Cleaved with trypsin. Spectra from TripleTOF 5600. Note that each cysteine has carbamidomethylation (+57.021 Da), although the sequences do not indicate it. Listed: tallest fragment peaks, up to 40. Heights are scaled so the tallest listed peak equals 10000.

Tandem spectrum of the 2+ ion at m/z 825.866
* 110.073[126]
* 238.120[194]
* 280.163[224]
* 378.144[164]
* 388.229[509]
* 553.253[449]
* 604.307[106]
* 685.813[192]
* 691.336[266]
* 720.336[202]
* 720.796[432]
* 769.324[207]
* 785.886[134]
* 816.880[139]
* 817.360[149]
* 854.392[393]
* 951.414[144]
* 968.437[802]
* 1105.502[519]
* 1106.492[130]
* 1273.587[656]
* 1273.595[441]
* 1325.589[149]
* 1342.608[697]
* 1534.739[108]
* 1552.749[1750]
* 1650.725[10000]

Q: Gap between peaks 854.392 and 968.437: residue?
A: The residue matching the gap of 114.045 is asparagine (N), residue mass 114.043.

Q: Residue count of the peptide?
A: The peptide has 14 residues.

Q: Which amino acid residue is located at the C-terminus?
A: Arginine (R)

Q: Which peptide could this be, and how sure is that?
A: IPS[Phospho]PAHNYSTDVNR (prob. 0.99)

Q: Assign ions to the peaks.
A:
- 388.229: y3
- 604.307: y5
- 691.336: y6
- 854.392: y7
- 968.437: y8
- 1105.502: y9
- 553.253: y9++
- 1273.595: y11
- 720.796: y12++
- 769.324: y13++
- 378.144: b3
- 951.414: y8-NH3
- 1342.608: y12-H3PO4
- 720.336: y13-H3PO4++
- 280.163: b3-H3PO4
- 817.360: p-NH3++
- 1650.725: p
- 110.073: immonium H

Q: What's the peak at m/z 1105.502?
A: The ion y9 accounts for m/z 1105.502: the last 9 residues (HNYSTDVNR), charge 1+.

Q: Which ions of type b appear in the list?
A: b3.

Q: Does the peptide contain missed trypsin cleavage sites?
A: None.